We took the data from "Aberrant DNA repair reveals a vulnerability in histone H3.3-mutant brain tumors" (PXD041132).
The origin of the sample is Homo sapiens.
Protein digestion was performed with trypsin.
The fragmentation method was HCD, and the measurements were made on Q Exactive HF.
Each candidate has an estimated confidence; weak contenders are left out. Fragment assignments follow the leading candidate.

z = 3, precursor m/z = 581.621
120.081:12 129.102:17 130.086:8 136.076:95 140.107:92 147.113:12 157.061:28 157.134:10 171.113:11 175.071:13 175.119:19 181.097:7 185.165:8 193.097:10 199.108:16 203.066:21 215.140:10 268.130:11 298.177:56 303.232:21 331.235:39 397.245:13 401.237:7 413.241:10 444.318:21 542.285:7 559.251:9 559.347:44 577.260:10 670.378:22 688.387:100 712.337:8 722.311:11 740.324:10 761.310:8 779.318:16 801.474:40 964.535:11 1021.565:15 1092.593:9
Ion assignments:
147.11	y1 +K
331.24	y2 +K(prop)
444.32	y3 +L
559.35	y4 +D
688.39	y5 +E
801.47	y6 +I
401.24	y6^2
964.54	y7 +Y
1021.57	y8 +G
1092.59	y9 +A
203.07	b2 +SD
722.31	b7
779.32	b8 +G
129.10	y1-18
130.09	y1-17
670.38	y5-18
761.31	b8-18
175.07	a2
171.11	internal PT-28
181.10	internal PT-18
199.11	internal PT
413.24	internal DLK(prop)
542.29	internal EDLK(prop)
577.26	internal PTSYAG
136.08	immonium Y
Interpretation: SDPTSYAGYIEDLK(prop)K - 0.90
Modified residues: propionylation on K14
Intensity explained: 64%
Bond coverage: 10 of 14
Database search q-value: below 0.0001
From protein: Sodium/potassium-transporting ATPase subunit beta-3 (ATP1B3, P54709)
Taxon: Homo sapiens